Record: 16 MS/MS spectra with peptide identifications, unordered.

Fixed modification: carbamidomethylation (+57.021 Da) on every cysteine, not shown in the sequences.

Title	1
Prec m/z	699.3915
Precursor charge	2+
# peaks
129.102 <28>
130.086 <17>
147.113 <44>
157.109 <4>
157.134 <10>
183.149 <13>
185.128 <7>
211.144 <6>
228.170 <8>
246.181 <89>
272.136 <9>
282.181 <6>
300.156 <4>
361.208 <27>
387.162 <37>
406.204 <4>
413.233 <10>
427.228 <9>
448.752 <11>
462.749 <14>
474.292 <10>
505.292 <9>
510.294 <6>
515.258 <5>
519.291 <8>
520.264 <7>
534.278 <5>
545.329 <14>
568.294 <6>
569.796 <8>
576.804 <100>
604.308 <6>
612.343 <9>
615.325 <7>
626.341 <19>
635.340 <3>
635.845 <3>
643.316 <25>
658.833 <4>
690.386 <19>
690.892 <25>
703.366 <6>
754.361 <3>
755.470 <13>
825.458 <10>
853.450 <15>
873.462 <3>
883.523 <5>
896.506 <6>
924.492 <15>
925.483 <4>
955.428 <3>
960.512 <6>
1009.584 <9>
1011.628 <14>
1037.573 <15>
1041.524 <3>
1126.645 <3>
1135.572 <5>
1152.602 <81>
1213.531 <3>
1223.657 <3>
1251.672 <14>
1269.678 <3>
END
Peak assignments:
147.113  y1
246.181  y2
361.208  y3
474.292  y4
545.329  y5
755.470  y7
883.523  y9
1011.628  y10
1126.645  y11
272.136  b2
387.162  b3
515.258  b4
643.316  b6
853.450  b8
427.228  b8^2+
924.492  b9
462.749  b9^2+
1037.573  b10
519.291  b10^2+
1152.602  b11
576.804  b11^2+
1251.672  b12
626.341  b12^2+
129.102  y1-H2O
130.086  y1-NH3
228.170  y2-H2O
1223.657  y12-H2O
1135.572  b11-NH3
568.294  b11-NH3^2+
615.325  a6
825.458  a8
1009.584  a10
690.386  precursor-H2O^2+
157.134  internal IA-CO
183.149  internal PI-CO
185.128  internal IA
211.144  internal PI
282.181  internal API
300.156  internal ALD
510.294  internal PIALD
690.892  precursor-H2O^2+ iso1
Likeliest peptide: RDDKGAPIALDVK
Confidence: 0.99
Calculated mass: 1396.7674 Da; Explained intensity: 86%; Backbone bonds with an ion: 9 of 12; Species: Burkholderia thailandensis; Neutral mass: 1396.768 Da

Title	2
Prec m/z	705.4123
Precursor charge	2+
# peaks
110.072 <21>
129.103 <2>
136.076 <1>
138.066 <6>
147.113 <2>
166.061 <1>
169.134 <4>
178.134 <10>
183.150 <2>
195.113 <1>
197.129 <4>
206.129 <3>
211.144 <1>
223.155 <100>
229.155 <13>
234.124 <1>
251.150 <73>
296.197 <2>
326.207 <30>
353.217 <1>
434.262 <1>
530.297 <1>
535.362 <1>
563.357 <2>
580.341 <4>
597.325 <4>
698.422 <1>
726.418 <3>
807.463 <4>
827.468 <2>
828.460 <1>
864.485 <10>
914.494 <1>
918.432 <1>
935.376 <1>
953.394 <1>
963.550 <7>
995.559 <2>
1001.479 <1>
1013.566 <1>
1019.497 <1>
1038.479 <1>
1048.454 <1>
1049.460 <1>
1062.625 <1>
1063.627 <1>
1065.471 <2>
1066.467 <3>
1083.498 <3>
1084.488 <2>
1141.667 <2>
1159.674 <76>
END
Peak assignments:
147.113  y1
434.262  y4
597.325  y5
807.463  y7
864.485  y8
963.550  y9
1062.625  y10
1159.674  y11
580.341  y11^2+
251.150  b2
129.103  y1-H2O
229.155  y2-NH3
1141.667  y11-H2O
223.155  a2
169.134  internal PV-CO
183.150  internal IP-CO
197.129  internal PV
211.144  internal IP
296.197  internal PVV
353.217  internal PVVG
563.357  internal PVVGPI
110.072  immonium H
136.076  immonium Y
1063.627  y10 iso1
Likeliest peptide: HIPVVGPIYTSVK
Confidence: 0.99
Calculated mass: 1408.8078 Da; Explained intensity: 80%; Backbone bonds with an ion: 8 of 12; Species: Burkholderia thailandensis; Neutral mass: 1408.810 Da

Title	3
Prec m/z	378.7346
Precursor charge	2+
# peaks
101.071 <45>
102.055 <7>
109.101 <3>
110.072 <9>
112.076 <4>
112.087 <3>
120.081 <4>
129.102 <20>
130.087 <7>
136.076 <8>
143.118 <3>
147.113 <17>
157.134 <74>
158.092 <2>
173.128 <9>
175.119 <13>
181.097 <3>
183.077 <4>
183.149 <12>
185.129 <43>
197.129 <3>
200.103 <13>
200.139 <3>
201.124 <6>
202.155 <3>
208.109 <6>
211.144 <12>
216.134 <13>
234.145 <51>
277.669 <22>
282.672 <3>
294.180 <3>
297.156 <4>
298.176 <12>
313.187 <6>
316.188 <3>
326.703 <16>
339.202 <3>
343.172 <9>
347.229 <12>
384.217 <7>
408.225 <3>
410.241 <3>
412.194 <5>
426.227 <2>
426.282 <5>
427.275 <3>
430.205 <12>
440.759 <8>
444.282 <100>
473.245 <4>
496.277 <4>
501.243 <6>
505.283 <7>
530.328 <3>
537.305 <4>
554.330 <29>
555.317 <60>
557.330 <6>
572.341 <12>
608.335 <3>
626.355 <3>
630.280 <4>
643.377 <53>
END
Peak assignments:
147.113  y1
234.145  y2
347.229  y3
444.282  y4
572.341  y5
643.377  y6
185.129  b2
313.187  b3
410.241  b4
129.102  y1-H2O
130.087  y1-NH3
216.134  y2-H2O
554.330  y5-H2O
555.317  y5-NH3
277.669  y5-H2O^2+
626.355  y6-NH3
157.134  a2
173.128  internal LS-CO
183.149  internal PL-CO
200.103  internal AQ
201.124  internal LS
211.144  internal PL
297.156  internal AQP
298.176  internal PLS
339.202  internal QPL
101.071  immonium Q
Likeliest peptide: LAQPLSK
Confidence: 0.99
Calculated mass: 755.4541 Da; Explained intensity: 76%; Backbone bonds with an ion: 6 of 6; Neutral mass: 755.455 Da

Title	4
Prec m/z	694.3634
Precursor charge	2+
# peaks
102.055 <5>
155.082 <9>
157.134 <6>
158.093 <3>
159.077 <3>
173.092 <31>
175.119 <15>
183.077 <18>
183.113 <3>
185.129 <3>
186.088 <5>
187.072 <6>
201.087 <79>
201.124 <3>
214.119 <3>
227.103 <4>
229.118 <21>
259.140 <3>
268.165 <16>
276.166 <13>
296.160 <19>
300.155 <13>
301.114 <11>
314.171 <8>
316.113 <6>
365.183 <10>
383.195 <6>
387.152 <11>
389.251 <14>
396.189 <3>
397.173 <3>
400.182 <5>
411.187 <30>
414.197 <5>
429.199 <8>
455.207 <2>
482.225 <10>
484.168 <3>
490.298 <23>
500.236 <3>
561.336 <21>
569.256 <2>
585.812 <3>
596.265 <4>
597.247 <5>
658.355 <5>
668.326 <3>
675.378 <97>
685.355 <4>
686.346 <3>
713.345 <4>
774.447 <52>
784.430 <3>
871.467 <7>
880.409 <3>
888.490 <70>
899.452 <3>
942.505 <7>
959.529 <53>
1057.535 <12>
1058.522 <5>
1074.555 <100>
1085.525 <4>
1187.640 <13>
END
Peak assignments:
175.119  y1
276.166  y2
389.251  y3
490.298  y4
561.336  y5
675.378  y6
774.447  y7
888.490  y8
959.529  y9
1074.555  y10
1187.640  y11
201.087  b2
314.171  b3
429.199  b4
500.236  b5
713.345  b7
158.093  y1-NH3
259.140  y2-NH3
658.355  y6-NH3
871.467  y8-NH3
942.505  y9-NH3
1057.535  y10-NH3
585.812  y11-NH3^2+
183.077  b2-H2O
296.160  b3-H2O
411.187  b4-H2O
482.225  b5-H2O
596.265  b6-H2O
597.247  b6-NH3
880.409  b9-H2O
102.055  a1
173.092  a2
685.355  precursor-H2O^2+
157.134  internal AI-CO
159.077  internal DA-CO
185.129  internal AI
186.088  internal AN
187.072  internal DA
201.124  internal ID-CO
214.119  internal NV
229.118  internal ID
300.155  internal AID
301.114  internal DAN
400.182  internal DANV
414.197  internal IDAN
Likeliest peptide: EAIDANVNATLTR
Confidence: 0.99
Calculated mass: 1386.7103 Da; Explained intensity: 89%; Backbone bonds with an ion: 11 of 12; Species: Burkholderia thailandensis; Neutral mass: 1386.712 Da

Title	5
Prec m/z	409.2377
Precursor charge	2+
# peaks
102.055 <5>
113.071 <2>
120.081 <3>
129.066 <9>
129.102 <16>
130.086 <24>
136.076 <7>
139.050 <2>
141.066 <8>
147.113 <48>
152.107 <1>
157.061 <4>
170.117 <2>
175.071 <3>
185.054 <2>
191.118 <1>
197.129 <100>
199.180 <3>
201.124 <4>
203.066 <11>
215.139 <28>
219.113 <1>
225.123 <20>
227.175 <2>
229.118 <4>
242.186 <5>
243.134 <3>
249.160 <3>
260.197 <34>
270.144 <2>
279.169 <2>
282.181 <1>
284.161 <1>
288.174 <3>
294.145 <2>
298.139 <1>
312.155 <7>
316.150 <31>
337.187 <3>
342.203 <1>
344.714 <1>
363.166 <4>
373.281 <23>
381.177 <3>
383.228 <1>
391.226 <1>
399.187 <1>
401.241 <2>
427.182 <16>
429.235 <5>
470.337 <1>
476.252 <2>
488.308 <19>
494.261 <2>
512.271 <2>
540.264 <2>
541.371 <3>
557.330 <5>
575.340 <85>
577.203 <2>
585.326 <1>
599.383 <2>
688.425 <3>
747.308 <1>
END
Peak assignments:
147.113  y1
260.197  y2
373.281  y3
488.308  y4
575.340  y5
288.174  y5^2+
688.425  y6
344.714  y6^2+
243.134  b2
129.102  y1-H2O
130.086  y1-NH3
242.186  y2-H2O
557.330  y5-H2O
279.169  y5-H2O^2+
225.123  b2-H2O
312.155  b3-H2O
427.182  b4-H2O
540.264  b5-H2O
102.055  a1
215.139  a2
175.071  internal SD-CO
185.054  internal SD-H2O
199.180  internal LL-CO
201.124  internal LS
203.066  internal SD
227.175  internal LL
229.118  internal DL
298.139  internal LSD-H2O
316.150  internal LSD
342.203  internal DLL
429.235  internal LSDL
Likeliest peptide: ELSDLLK
Confidence: 0.99
Calculated mass: 816.4593 Da; Explained intensity: 70%; Backbone bonds with an ion: 6 of 6; Species: Burkholderia thailandensis; Neutral mass: 816.461 Da

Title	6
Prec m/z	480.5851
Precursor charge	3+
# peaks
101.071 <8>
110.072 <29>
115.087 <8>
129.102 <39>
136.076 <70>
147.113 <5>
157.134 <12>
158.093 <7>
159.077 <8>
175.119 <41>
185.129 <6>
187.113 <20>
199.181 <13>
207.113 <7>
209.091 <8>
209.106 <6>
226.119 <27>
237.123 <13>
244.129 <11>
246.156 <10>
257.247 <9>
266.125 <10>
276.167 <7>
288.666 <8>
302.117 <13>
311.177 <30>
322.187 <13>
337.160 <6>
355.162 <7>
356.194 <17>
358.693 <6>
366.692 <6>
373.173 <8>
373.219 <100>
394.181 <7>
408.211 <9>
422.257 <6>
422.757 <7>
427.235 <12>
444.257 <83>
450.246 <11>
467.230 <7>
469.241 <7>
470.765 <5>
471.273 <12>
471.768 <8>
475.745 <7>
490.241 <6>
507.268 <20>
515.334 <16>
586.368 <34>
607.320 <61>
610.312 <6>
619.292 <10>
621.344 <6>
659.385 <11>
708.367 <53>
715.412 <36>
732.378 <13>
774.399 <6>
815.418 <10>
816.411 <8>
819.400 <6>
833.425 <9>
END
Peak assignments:
175.119  y1
276.167  y2
373.219  y3
187.113  y3^2+
444.257  y4
607.320  y5
708.367  y6
185.129  b2
322.187  b3
450.246  b4
507.268  b5
732.378  b7
366.692  b7^2+
833.425  b8
158.093  y1-NH3
356.194  y3-NH3
819.400  y7-NH3
490.241  b5-NH3
815.418  b8-H2O
408.211  b8-H2O^2+
157.134  a2
226.119  internal PQ
266.125  internal HQ
337.160  internal AHQ
394.181  internal AHQG
101.071  immonium Q
110.072  immonium H
136.076  immonium Y
Likeliest peptide: IAHQGPQTYAPTR
Confidence: 0.99
Calculated mass: 1438.7317 Da; Explained intensity: 62%; Backbone bonds with an ion: 10 of 12; Species: Burkholderia thailandensis; Neutral mass: 1438.733 Da

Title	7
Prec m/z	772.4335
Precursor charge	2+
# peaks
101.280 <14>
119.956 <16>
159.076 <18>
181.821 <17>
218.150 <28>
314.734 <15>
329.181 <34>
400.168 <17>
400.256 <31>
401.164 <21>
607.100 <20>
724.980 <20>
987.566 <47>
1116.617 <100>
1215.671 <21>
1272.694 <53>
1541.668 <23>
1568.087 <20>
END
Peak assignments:
218.150  y2
987.566  y9
1116.617  y10
1215.671  y11
1272.694  y12
159.076  b2
329.181  b4
401.164  internal GVED
Likeliest peptide: TGLGVEDVLESLIAK
Confidence: 0.90
Calculated mass: 1542.8505 Da; Explained intensity: 62%; Backbone bonds with an ion: 6 of 14; Species: Burkholderia thailandensis; Neutral mass: 1542.852 Da

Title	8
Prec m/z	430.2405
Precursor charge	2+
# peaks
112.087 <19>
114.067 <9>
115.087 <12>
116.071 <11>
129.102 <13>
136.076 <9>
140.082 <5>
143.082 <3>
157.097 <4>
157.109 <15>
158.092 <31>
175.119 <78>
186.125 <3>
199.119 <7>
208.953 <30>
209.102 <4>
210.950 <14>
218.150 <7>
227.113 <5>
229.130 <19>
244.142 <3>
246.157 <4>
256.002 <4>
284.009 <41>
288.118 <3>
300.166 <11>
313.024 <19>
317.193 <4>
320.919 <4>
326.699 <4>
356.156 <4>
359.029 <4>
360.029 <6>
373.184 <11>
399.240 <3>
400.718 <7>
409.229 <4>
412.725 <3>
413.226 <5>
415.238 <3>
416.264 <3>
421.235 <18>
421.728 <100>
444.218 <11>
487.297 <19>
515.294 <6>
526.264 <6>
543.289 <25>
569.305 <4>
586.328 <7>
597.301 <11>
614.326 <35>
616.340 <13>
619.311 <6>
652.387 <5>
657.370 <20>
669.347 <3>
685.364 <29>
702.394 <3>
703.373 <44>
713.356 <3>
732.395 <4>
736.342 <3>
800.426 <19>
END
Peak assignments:
175.119  y1
246.157  y2
317.193  y3
416.264  y4
487.297  y5
616.340  y6
703.373  y7
244.142  b2
373.184  b3
444.218  b4
543.289  b5
614.326  b6
685.364  b7
157.109  y1-H2O
158.092  y1-NH3
229.130  y2-NH3
300.166  y3-NH3
399.240  y4-NH3
227.113  b2-NH3
356.156  b3-NH3
526.264  b5-NH3
597.301  b6-NH3
515.294  a5
586.328  a6
657.370  a7
421.235  precursor-H2O^2+
421.728  precursor-NH3^2+
115.087  internal AA-CO
143.082  internal AA
288.118  internal SEA
112.087  immonium R-NH3
Likeliest peptide: RSEAVAAR
Confidence: 0.99
Calculated mass: 858.4672 Da; Explained intensity: 68%; Backbone bonds with an ion: 7 of 7; Species: Burkholderia thailandensis; Neutral mass: 858.466 Da

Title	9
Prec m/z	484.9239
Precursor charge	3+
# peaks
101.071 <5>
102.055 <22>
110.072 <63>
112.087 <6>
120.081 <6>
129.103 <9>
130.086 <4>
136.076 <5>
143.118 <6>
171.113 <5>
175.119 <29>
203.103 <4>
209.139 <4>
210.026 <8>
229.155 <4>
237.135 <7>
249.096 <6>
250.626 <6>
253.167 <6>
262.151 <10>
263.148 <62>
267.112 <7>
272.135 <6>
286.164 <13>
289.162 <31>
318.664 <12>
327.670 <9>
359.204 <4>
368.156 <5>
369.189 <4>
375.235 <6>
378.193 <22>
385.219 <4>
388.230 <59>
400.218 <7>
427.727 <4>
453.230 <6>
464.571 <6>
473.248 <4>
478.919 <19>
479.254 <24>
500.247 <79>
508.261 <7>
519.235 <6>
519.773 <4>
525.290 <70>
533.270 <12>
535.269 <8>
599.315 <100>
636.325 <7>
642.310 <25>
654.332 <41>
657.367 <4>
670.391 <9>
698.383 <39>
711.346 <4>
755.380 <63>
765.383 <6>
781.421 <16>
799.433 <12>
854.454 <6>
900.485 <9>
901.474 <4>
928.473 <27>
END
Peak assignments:
175.119  y1
289.162  y2
388.230  y3
525.290  y4
263.148  y4^2+
654.332  y5
327.670  y5^2+
755.380  y6
378.193  y6^2+
854.454  y7
427.727  y7^2+
385.219  b3
500.247  b4
250.626  b4^2+
599.315  b5
698.383  b6
799.433  b7
400.218  b7^2+
928.473  b8
533.270  b9^2+
272.135  y2-NH3
508.261  y4-NH3
636.325  y5-H2O
318.664  y5-H2O^2+
369.189  y6-H2O^2+
253.167  b2-NH3
781.421  b7-H2O
670.391  a6
900.485  a8
478.919  precursor-H2O^3+
209.139  internal HV-CO
237.135  internal HV
368.156  internal TEH
102.055  immonium E
110.072  immonium H
112.087  immonium R-NH3
479.254  precursor-H2O^3+ iso1
Likeliest peptide: LRDDVVTEHVNR
Confidence: 0.99
Calculated mass: 1451.7481 Da; Explained intensity: 83%; Backbone bonds with an ion: 9 of 11; Species: Burkholderia thailandensis; Neutral mass: 1451.750 Da

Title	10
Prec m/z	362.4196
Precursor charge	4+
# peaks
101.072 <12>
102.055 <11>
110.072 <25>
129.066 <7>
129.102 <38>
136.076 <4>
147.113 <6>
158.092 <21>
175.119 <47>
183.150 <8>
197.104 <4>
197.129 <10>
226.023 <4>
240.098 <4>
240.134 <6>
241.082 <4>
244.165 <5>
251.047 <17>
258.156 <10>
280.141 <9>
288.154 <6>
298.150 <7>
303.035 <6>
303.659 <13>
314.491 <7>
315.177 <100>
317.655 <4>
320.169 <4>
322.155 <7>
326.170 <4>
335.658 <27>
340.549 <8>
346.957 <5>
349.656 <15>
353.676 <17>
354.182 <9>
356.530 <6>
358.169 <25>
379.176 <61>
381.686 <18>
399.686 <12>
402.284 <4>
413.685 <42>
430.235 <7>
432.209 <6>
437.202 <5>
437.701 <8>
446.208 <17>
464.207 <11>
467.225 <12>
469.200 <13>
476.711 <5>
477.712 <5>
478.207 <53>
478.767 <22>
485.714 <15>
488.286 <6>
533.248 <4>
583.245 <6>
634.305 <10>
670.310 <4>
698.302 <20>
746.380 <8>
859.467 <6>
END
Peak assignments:
175.119  y1
322.155  y2
379.176  y3
698.302  b6
349.656  b6^2+
413.685  b7^2+
478.207  b8^2+
158.092  y1-NH3
258.156  y2-CH4SO
197.104  b2-NH3
634.305  b6-CH4SO
469.200  b8-H2O^2+
315.177  a3
670.310  a6
101.072  immonium Q
102.055  immonium E
110.072  immonium H
Likeliest peptide: GREM[Oxidation]AHQEIGM[Oxidation]R
Confidence: 0.98
Calculated mass: 1445.6504 Da; Explained intensity: 50%; Backbone bonds with an ion: 6 of 11; Species: Burkholderia thailandensis; Neutral mass: 1445.649 Da

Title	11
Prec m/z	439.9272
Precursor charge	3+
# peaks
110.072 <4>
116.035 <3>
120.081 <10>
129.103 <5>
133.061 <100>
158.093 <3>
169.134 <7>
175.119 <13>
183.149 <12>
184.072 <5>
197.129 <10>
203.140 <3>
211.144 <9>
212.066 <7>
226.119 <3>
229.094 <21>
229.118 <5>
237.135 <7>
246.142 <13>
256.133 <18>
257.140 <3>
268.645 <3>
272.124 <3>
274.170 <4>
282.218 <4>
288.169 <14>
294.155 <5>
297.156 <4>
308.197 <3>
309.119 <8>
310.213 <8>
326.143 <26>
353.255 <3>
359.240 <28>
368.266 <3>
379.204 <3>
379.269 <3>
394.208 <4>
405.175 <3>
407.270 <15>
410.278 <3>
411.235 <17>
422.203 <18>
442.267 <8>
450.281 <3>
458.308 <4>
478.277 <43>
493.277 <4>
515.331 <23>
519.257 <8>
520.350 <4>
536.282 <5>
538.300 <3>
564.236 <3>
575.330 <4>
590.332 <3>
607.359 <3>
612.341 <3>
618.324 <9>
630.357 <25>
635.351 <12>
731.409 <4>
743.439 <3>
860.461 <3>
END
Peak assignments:
175.119  y1
359.240  y3
458.308  y4
515.331  y5
630.357  y6
743.439  y7
237.135  b2
294.155  b3
478.277  b5
575.330  b6
288.169  b6^2+
860.461  b9
158.093  y1-NH3
612.341  y6-H2O
450.281  a5
272.124  internal DGV
110.072  immonium H
Likeliest peptide: VHGLAPLDGVLAR
Confidence: 0.99
Calculated mass: 1316.7565 Da; Explained intensity: 30%; Backbone bonds with an ion: 9 of 12; Neutral mass: 1316.760 Da

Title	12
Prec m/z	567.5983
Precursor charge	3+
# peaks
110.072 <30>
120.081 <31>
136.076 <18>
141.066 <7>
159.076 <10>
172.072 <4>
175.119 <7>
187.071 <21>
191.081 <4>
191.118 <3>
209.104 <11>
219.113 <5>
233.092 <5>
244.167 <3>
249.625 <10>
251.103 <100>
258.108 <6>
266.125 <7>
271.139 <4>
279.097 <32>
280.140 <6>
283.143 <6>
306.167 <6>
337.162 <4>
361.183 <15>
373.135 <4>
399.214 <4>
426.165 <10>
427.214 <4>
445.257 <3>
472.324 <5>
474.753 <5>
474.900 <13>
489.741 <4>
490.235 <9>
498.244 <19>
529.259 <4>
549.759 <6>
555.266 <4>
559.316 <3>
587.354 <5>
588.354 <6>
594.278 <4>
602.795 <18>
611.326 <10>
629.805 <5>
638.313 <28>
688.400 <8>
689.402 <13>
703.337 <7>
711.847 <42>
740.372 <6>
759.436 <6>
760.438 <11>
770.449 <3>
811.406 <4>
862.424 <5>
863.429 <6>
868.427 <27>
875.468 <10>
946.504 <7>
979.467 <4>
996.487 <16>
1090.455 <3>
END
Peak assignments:
361.183  y3
498.244  y4
249.625  y4^2+
611.326  y5
306.167  y5^2+
740.372  y6
811.406  y7
868.427  y8
996.487  y9
602.795  y11^2+
638.313  y12^2+
711.847  y13^2+
474.900  y13^3+
529.259  y14^3+
279.097  b2
426.165  b3
1090.455  b10
979.467  y9-NH3
489.741  y9-H2O^2+
490.235  y9-NH3^2+
594.278  y11-NH3^2+
629.805  y12-NH3^2+
703.337  y13-NH3^2+
251.103  a2
191.118  internal FA-CO
209.104  internal AH
219.113  internal FA
258.108  internal GAE
266.125  internal HQ
280.140  internal AAH
337.162  internal AHQ
110.072  immonium H
120.081  immonium F
136.076  immonium Y
Likeliest peptide: DYFAAHQGAELHGRE
Confidence: 0.99
Calculated mass: 1699.7703 Da; Explained intensity: 73%; Backbone bonds with an ion: 11 of 14; Species: Burkholderia thailandensis; Neutral mass: 1699.773 Da

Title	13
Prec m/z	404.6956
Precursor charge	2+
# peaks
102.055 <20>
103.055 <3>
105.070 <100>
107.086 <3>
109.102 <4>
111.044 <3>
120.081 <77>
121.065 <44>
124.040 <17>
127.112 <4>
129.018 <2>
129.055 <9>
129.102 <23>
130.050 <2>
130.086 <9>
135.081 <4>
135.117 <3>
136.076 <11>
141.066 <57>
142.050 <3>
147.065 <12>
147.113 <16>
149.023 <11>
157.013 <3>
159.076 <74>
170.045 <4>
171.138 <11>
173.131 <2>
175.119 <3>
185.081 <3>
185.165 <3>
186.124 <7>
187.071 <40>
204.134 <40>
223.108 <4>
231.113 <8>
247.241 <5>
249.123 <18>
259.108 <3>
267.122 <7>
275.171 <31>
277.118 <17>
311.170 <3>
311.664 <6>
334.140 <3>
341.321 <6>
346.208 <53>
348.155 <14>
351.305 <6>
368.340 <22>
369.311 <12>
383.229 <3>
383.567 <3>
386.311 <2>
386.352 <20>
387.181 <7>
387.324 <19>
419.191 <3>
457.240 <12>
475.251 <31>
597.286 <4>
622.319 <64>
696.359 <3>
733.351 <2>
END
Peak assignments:
147.113  y1
204.134  y2
275.171  y3
346.208  y4
475.251  y5
622.319  y6
311.664  y6^2+
187.071  b2
334.140  b3
129.102  y1-H2O
130.086  y1-NH3
186.124  y2-H2O
457.240  y5-H2O
733.351  y7-H2O
159.076  a2
249.123  internal EF-CO
259.108  internal EF-H2O
277.118  internal EF
348.155  internal FEA
419.191  internal FEAA
102.055  immonium E
120.081  immonium F
Likeliest peptide: GEFEAAGK
Confidence: 0.99
Calculated mass: 807.3763 Da; Explained intensity: 55%; Backbone bonds with an ion: 6 of 7; Species: Burkholderia thailandensis; Neutral mass: 807.377 Da

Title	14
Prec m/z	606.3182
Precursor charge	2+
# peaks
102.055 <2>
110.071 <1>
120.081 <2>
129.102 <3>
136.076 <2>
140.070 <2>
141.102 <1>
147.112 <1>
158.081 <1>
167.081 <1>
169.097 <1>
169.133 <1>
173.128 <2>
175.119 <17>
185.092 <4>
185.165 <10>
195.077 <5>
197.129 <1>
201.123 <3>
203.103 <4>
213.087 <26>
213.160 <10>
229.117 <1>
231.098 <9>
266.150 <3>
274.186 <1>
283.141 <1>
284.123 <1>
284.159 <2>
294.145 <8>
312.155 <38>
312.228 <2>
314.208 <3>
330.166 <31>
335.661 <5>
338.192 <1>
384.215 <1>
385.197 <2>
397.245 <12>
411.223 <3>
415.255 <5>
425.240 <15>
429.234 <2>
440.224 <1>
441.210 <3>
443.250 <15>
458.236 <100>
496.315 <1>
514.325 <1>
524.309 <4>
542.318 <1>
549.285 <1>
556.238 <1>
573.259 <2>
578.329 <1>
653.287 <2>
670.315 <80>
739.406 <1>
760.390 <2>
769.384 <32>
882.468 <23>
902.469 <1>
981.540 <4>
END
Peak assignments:
175.119  y1
458.236  y4
573.259  y5
670.315  y6
335.661  y6^2+
769.384  y7
385.197  y7^2+
882.468  y8
981.540  y9
231.098  b2
330.166  b3
443.250  b4
542.318  b5
440.224  y4-H2O
441.210  y4-NH3
556.238  y5-NH3
653.287  y6-NH3
213.087  b2-H2O
312.155  b3-H2O
425.240  b4-H2O
524.309  b5-H2O
102.055  a1
203.103  a2
415.255  a4
514.325  a5
141.102  internal PA-CO
169.097  internal PA
169.133  internal VP-CO
173.128  internal TV-CO
185.165  internal VI-CO
197.129  internal VP
201.123  internal TV
213.160  internal VI
284.123  internal DPA
312.228  internal VIV
314.208  internal TVI
Likeliest peptide: ETVIVPDPADR
Confidence: 0.99
Calculated mass: 1210.6194 Da; Explained intensity: 87%; Backbone bonds with an ion: 7 of 10; Species: Burkholderia thailandensis; Neutral mass: 1210.622 Da

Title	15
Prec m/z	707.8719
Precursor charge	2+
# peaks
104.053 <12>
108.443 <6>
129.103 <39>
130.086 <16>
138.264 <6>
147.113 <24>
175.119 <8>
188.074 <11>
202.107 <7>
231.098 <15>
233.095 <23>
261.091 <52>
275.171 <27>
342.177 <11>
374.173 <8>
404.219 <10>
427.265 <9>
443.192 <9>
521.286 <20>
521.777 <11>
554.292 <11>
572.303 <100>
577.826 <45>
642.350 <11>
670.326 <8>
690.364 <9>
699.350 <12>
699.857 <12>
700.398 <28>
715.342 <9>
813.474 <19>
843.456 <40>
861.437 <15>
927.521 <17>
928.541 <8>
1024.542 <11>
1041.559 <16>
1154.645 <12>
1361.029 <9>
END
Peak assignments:
147.113  y1
275.171  y3
404.219  y4
572.303  y6
700.398  y7
813.474  y8
927.521  y9
1041.559  y10
521.286  y10^2+
1154.645  y11
577.826  y11^2+
642.350  y12^2+
261.091  b2
374.173  b3
715.342  b6
129.103  y1-H2O
130.086  y1-NH3
554.292  y6-H2O
1024.542  y10-NH3
233.095  a2
699.350  precursor-NH3^2+
342.177  internal LNN
104.053  immonium M
699.857  precursor-NH3^2+ iso1
Likeliest peptide: MELNNLKPAEGAK
Confidence: 0.99
Calculated mass: 1413.7286 Da; Explained intensity: 76%; Backbone bonds with an ion: 10 of 12; Species: Burkholderia thailandensis; Neutral mass: 1413.729 Da

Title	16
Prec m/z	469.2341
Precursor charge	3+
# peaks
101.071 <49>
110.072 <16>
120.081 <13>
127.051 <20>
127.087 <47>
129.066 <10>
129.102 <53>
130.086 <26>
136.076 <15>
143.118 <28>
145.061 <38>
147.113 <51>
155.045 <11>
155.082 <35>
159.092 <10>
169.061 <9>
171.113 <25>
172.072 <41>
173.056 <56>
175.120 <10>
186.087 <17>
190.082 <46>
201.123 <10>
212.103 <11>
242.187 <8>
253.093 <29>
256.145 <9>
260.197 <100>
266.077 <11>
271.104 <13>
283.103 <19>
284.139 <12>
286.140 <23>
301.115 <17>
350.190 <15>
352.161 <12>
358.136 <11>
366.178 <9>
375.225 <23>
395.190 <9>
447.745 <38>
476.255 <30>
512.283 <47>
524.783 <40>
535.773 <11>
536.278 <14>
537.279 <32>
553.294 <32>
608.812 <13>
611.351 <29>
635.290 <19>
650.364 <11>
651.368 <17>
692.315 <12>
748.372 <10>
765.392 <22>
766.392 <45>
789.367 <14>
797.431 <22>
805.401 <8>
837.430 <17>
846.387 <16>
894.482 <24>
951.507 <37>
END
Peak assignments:
147.113  y1
260.197  y2
375.225  y3
512.283  y4
611.351  y5
797.431  y6
894.482  y7
447.745  y7^2+
951.507  y8
476.255  y8^2+
524.783  y9^2+
553.294  y10^2+
173.056  b2
301.115  b3
358.136  b4
129.102  y1-H2O
130.086  y1-NH3
242.187  y2-H2O
608.812  y11-NH3^2+
155.045  b2-H2O
283.103  b3-H2O
145.061  a2
127.087  internal GP-CO
155.082  internal GP
186.087  internal GQ
212.103  internal GPG
253.093  internal HD
256.145  internal PW-CO
284.139  internal PW
352.161  internal VHD
366.178  internal HDL
537.279  internal PGPWV
635.290  internal PWVHD
101.071  immonium Q
110.072  immonium H
159.092  immonium W
Likeliest peptide: DGQGPGPWVHDLK
Confidence: 0.99
Calculated mass: 1404.6786 Da; Explained intensity: 68%; Backbone bonds with an ion: 11 of 12; Species: Burkholderia thailandensis; Neutral mass: 1404.680 Da

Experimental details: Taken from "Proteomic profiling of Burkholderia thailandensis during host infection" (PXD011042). Species in the dataset: Homo sapiens and Burkholderia thailandensis. Protease: trypsin. Source instrument: Q Exactive.